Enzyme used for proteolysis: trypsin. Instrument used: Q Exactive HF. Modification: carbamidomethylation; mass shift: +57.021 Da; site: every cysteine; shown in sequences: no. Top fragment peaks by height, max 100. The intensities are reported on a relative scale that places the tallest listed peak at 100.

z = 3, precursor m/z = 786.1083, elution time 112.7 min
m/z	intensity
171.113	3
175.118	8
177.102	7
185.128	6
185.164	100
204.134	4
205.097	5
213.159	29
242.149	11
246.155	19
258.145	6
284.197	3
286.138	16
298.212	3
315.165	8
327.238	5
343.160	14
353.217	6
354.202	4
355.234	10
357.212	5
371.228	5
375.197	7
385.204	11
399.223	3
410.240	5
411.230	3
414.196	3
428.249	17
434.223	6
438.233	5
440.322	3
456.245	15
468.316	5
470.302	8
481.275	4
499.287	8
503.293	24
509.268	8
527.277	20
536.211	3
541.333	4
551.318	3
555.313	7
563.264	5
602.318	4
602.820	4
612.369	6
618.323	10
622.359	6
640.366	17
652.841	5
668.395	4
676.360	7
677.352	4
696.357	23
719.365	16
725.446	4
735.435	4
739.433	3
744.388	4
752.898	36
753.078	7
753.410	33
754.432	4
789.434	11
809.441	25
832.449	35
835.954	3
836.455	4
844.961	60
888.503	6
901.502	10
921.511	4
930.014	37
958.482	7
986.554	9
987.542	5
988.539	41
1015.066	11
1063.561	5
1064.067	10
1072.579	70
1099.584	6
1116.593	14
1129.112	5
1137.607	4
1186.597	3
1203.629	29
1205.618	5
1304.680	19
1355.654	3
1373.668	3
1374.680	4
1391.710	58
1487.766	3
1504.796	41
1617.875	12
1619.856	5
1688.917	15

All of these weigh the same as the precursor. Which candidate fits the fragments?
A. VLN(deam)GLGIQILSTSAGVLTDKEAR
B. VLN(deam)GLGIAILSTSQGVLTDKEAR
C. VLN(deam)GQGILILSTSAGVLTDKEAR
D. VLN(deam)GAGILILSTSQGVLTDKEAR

Choice B, VLN(deam)GLGIAILSTSQGVLTDKEAR. Looking at matched b and y ions, we get 20 for A, 32 for B, 14 for C and 27 for D.

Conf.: 99%
Peaks accounted for: 171.113 GL internal; 175.118 y(1); 185.128 IA internal; 185.164 a(2); 213.159 b(2); 242.149 GIA internal; 246.155 y(2); 258.145 KE internal; 284.197 LGI internal; 286.138 LN(deam)G internal; 298.212 IAI internal; 343.160 N(deam)GLG internal; 355.234 LGIA internal; 357.212 a(4); 371.228 GVLT internal; 375.197 y(3); 385.204 b(4); 399.223 LN(deam)GL internal; 503.293 y(4); 555.313 b(6); 602.318 y(11)++; 602.820 y(11)++ isotope; 618.323 y(5); 652.841 y(12)++; 668.395 b(7); 696.357 y(13)++; 719.365 y(6); 739.433 b(8); 744.388 y(14)-NH3++; 752.898 y(14)++; 753.078 y(22)+++; 809.441 y(15)++; 832.449 y(7); 835.954 y(16)-H2O++; 836.455 y(16)-H2O++ isotope; 844.961 y(16)++; 901.502 y(17)++; 930.014 y(18)++; 986.554 y(19)++; 988.539 y(9); 1015.066 y(20)++; 1064.067 y(21)-NH3++; 1072.579 y(21)++; 1116.593 y(10); 1129.112 y(22)++; 1186.597 y(11)-NH3; 1203.629 y(11); 1304.680 y(12); 1374.680 y(13)-NH3; 1391.710 y(13); 1487.766 y(14)-NH3; 1504.796 y(14); 1617.875 y(15); 1688.917 y(16)